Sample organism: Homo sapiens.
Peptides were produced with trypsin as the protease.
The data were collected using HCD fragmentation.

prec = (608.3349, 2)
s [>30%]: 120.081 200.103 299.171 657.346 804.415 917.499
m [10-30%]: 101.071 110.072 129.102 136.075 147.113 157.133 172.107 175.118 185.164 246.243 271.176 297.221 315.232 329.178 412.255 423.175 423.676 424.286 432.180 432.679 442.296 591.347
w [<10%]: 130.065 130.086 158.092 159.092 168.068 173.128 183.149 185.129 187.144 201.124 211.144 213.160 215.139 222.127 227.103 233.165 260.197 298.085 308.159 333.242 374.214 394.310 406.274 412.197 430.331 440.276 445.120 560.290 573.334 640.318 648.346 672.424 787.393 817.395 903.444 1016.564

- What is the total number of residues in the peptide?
  Its length is 10 residues.

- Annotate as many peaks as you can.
  y1 (175.118), y3 (374.214), y4 (560.290), y5 (657.346), y5^2+ (329.178), y6 (804.415), y7 (917.499), y8 (1016.564), b2 (200.103), b3 (299.171), b4 (412.255), y1-17 (158.092), y5-17 (640.318), y6-17 (787.393), a2 (172.107), a3 (271.176), int VL-28 (185.164), int VL (213.160), int PWQ (412.197), imm Q (101.071), imm F (120.081), imm W (159.092)

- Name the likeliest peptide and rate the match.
  [Carbamyl]-GVVLFPWQAR
Probability: 99%

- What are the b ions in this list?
  b2, b3 and b4.

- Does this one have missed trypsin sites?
  Count: 0.